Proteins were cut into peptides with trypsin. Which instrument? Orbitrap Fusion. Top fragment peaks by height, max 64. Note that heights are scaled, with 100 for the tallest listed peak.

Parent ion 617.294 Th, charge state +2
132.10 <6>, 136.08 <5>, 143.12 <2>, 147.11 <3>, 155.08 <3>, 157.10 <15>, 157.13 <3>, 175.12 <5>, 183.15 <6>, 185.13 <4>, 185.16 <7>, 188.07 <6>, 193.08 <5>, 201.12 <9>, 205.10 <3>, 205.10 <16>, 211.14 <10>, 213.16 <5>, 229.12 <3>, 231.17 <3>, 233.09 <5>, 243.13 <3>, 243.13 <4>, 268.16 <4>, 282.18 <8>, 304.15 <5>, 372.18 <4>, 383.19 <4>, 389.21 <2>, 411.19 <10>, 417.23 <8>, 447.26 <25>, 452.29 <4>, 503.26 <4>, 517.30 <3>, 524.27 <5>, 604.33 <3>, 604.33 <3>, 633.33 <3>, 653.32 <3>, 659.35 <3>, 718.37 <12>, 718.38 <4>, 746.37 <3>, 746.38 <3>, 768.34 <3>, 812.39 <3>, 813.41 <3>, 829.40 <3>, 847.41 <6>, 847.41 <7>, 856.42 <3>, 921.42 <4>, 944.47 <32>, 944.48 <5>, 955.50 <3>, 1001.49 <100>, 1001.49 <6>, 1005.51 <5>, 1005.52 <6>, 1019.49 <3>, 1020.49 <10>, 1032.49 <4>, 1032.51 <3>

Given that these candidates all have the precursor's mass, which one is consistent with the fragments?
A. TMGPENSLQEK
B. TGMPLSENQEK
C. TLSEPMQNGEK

A - TMGPENSLQEK. The b and y ion matches total 8 for A, 3 for B and 1 for C.

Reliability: secure
Interpreted peaks: 147.11: y1 | 205.10: a2 | 233.09: b2 | 517.30: y4 | 604.33: y5 | 718.37: y6 | 829.40: y7-H2O | 847.41: y7 | 944.47: y8 | 1001.49: y9